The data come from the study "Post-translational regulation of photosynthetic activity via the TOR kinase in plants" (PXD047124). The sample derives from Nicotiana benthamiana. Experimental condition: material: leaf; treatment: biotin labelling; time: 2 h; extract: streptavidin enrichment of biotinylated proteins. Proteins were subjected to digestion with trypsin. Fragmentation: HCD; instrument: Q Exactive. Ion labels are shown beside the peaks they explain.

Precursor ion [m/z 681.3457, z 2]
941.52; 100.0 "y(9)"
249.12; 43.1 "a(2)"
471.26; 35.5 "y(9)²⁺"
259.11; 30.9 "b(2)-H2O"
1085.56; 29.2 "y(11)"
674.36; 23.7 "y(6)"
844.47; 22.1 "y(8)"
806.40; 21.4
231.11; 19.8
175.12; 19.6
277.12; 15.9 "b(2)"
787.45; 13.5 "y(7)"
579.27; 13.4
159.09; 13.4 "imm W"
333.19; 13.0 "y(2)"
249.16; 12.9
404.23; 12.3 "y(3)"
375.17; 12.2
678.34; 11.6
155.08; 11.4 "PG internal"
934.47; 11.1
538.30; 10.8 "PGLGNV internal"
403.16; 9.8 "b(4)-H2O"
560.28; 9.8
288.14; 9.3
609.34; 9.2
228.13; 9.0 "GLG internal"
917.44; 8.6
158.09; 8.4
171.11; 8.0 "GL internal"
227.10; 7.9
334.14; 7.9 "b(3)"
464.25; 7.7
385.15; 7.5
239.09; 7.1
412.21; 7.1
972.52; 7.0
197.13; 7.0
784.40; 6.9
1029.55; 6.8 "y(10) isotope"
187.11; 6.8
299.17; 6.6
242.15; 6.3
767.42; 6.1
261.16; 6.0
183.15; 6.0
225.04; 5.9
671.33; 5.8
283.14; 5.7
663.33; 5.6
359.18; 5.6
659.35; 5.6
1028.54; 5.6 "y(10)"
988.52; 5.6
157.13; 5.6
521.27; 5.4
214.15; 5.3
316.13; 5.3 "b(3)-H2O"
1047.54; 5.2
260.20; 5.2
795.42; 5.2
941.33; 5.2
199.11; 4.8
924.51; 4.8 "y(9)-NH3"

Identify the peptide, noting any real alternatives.
- EFGSPGLGNVAWK | high

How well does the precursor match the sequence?
The calculated m/z equals 681.3461; accordingly, the error equals -0.5 ppm.